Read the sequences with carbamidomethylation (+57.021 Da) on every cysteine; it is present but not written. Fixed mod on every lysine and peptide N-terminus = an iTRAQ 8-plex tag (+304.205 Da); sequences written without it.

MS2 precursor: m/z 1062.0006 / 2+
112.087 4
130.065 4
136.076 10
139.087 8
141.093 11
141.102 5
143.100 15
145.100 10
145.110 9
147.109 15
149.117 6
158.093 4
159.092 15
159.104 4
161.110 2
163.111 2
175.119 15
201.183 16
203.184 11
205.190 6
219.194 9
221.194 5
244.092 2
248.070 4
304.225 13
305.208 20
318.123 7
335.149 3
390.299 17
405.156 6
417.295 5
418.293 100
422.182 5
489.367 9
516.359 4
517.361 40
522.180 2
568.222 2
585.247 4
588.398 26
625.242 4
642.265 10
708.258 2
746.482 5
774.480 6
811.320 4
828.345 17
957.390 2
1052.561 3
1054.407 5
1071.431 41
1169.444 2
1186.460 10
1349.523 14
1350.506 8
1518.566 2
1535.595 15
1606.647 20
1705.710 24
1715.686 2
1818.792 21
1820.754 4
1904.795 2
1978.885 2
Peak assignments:
112.09	R-NH3 immonium
136.08	Y immonium
158.09	y(1)-NH3
159.09	W immonium
175.12	y(1)
244.09	internal NE
248.07	internal SC
318.12	y(2)-NH3
335.15	y(2)
390.30	a(1)
405.16	y(3)-NH3
418.29	b(1)
422.18	y(3)
489.37	a(2)
517.36	b(2)
522.18	internal YDNE
568.22	y(4)-NH3
585.25	y(4)
588.40	b(3)
625.24	y(5)-NH3
642.27	y(5)
746.48	a(4)
774.48	b(4)
811.32	y(6)-NH3
828.35	y(6)
957.39	y(7)
1052.56	b(6)
1054.41	y(8)-NH3
1071.43	y(8)
1169.44	y(9)-NH3
1186.46	y(9)
1349.52	y(10)
1518.57	y(11)-NH3
1535.60	y(11)
1606.65	y(12)
1705.71	y(13)
Sequence: LVAWYDNEWGYSCR
Probability: 99%
Modified residues: only the fixed ones
Monoisotopic mass: 2121.9885 Da
Matched intensity: 68%
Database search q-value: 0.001
Precursor neutral mass: 2121.987 Da
Order not shown by the fragments: none

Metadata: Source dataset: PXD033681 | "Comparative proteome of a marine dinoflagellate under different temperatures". The analysed material came from Prorocentrum donghaiense. Recorded for this sample: material: cells; medium: K medium in filtered seawater (30 psu); itraq mix: 19, 22, 25 and 28 °C, two biological replicates each. Peptides were generated by digestion with trypsin. For these measurements the instrument was Q Exactive and fragmentation was done by HCD.